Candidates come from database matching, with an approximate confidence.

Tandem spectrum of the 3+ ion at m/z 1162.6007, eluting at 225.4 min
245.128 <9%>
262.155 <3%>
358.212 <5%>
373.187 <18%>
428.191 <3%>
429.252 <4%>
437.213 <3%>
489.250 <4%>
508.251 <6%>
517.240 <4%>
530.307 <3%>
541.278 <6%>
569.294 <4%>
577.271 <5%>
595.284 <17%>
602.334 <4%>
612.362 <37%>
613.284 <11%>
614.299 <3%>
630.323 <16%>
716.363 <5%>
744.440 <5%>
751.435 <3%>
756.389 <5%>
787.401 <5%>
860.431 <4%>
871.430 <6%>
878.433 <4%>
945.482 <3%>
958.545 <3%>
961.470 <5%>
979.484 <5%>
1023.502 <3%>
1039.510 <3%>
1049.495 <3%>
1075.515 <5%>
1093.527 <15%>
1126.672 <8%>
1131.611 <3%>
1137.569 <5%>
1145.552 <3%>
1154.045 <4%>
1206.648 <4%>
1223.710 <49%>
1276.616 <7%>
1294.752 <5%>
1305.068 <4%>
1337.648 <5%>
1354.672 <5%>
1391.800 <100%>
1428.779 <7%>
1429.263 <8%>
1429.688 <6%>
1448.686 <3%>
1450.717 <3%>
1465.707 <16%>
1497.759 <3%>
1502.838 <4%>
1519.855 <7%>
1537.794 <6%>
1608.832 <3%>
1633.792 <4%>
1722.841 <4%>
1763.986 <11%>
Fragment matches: 530.307: y4, 744.440: y6, 1126.672: y10, 1223.710: y11, 612.362: y11++, 1294.752: y12, 1391.800: y13, 1519.855: y14, 1763.986: y16, 1131.611: y21++, 1428.779: y29++, 517.240: b5, 630.323: b6, 1137.569: b13, 1608.832: b18, 1722.841: b19, 1502.838: y14-NH3, 751.435: y14-H2O++, 1049.495: b12-NH3, 245.128: a3, 489.250: a5, 602.334: a6, 358.212: int(PFL), 373.187: int(PFQ), 437.213: int(PGGGPA), 541.278: int(PFQPA)
Likeliest peptide: ASNPFLPGGGPAASPSVTNPFQPAPPATLTLNQLR (strong, 90%)
Calculated mass: 3484.8103 Da
Bonds covered: 13 of 34
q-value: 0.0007
Species: Callithrix jacchus
Order taken from the database: A1-F5, P7-A13, P15-T18, P20-F21, P26-L29, T30-L31, N32-R35

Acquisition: Organisms in this study: Callithrix jacchus and Mus musculus. Conditions of this sample: health: normal; time: adult; extract: postsynaptic density fraction. The protease used was trypsin. The peptide ions were fragmented by HCD; the mass spectrometer was Q Exactive HF-X.